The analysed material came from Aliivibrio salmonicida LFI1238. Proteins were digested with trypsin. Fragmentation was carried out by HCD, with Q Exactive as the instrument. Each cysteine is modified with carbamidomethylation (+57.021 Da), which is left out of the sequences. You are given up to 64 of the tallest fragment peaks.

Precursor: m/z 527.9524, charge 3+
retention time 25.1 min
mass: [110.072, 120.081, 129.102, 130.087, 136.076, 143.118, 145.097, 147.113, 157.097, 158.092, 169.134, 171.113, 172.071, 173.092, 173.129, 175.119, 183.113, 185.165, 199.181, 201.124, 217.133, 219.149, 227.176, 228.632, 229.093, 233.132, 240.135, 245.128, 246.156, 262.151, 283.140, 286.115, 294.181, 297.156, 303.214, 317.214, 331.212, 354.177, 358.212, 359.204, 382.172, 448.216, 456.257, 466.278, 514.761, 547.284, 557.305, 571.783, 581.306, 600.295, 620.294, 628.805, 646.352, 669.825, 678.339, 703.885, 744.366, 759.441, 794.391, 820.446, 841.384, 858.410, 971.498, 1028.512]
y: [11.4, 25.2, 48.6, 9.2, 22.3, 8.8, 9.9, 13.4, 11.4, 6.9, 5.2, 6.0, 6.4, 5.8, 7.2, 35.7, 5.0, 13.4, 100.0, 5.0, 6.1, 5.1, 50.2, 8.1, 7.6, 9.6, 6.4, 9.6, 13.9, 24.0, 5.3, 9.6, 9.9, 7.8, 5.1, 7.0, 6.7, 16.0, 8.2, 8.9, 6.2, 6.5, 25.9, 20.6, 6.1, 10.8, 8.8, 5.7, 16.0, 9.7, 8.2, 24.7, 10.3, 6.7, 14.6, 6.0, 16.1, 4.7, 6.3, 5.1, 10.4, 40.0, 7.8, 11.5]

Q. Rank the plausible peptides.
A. LLVGGNGLNYDYKR
Conf.: almost certain

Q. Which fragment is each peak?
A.
129.102 int VG-CO
136.076 immonium Y
143.118 int GL-CO
157.097 int VG
158.092 y_1-NH3
171.113 int GL
172.071 int GN
175.119 y_1
199.181 a_2
227.176 b_2
229.093 int GGN
286.115 int GGNG
303.214 y_2
448.216 int GLNY
466.278 y_3
514.761 y_8(2+)
571.783 y_9(2+)
581.306 y_4
600.295 y_10(2+)
620.294 y_11-NH3(2+)
628.805 y_11(2+)
669.825 y_12-NH3(2+)
678.339 y_12(2+)
744.366 y_5
841.384 y_6-NH3
858.410 y_6
971.498 y_7
1028.512 y_8